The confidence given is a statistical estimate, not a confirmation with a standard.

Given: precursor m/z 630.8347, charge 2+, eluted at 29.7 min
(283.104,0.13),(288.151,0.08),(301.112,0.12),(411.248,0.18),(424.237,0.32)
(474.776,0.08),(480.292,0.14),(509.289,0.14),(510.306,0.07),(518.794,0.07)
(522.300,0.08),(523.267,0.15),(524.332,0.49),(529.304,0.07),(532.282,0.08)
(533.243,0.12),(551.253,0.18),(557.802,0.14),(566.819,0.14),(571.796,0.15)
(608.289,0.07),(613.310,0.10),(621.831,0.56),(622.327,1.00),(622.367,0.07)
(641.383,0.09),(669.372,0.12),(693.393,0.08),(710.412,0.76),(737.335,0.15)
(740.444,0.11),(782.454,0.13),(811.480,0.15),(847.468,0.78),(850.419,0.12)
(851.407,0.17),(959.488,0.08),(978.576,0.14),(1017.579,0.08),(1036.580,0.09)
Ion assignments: [(411.248, "y3 +HVR"), (524.332, "y4 +I"), (710.412, "y5 +W"), (847.468, "y6 +H"), (424.237, "y6^2+"), (1017.579, "y8 +GI"), (509.289, "y8^2+"), (301.112, "b3 +ENG"), (551.253, "b5 +IH"), (737.335, "b6 +W"), (850.419, "b7 +I"), (693.393, "y5-NH3"), (557.802, "y9-NH3^2+"), (283.104, "b3-H2O"), (533.243, "b5-H2O"), (621.831, "prec-H2O^2+"), (622.327, "prec-NH3^2+")]
First choice: ENGIHWIHVR
Conf.: 99%
Modified residues: none; Elemental formula: C57H85N19O14; Precursor mass error: +2.0 ppm; Intensity explained: 69%; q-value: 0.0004; Observed mass: 1259.655 Da

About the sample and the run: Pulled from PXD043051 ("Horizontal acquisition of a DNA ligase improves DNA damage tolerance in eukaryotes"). The sample was sourced from Adineta vaga. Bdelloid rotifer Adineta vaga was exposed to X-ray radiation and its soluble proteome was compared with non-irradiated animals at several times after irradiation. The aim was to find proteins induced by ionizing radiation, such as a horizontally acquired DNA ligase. Sample details: material: whole animal soluble protein extract. Cleavage enzyme: trypsin. Recorded on timsTOF Pro.